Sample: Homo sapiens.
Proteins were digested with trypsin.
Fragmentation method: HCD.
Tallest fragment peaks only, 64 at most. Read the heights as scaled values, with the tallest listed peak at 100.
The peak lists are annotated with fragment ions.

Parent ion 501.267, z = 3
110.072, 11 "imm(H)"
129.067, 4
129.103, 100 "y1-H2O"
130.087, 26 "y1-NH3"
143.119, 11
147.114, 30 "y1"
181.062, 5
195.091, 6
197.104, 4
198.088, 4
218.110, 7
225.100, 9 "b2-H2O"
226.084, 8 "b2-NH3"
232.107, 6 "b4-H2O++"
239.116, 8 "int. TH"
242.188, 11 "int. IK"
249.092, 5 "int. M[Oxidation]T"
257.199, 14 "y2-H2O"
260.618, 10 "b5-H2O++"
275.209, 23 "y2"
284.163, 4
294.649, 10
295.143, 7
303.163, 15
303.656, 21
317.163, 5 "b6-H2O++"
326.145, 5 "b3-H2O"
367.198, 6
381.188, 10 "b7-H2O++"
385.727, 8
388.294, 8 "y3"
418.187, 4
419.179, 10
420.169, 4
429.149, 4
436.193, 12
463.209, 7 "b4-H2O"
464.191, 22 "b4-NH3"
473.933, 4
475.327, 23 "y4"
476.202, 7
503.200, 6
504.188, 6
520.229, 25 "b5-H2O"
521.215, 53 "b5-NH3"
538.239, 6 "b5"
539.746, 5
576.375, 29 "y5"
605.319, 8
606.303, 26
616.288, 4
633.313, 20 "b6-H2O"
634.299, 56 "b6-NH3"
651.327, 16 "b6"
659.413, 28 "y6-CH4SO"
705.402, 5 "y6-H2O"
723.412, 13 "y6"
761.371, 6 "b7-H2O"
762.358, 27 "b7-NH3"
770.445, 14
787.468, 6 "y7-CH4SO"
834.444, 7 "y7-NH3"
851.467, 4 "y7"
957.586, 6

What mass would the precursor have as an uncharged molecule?
1500.779 Da, where the mass equals 3 times (m/z − 1.00728).

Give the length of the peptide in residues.
13 amino acid residues.

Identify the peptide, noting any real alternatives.
QNTHGIQM[Oxidation]TSIKK - confident, 99%

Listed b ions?
b5 and b6.

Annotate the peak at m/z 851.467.
mz=851.467; ion=y7; description=the last 7 residues (QMTSIKK), charge 1+

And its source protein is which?
Tumor protein 63 (TP63, Q9H3D4), residues 380 to 392.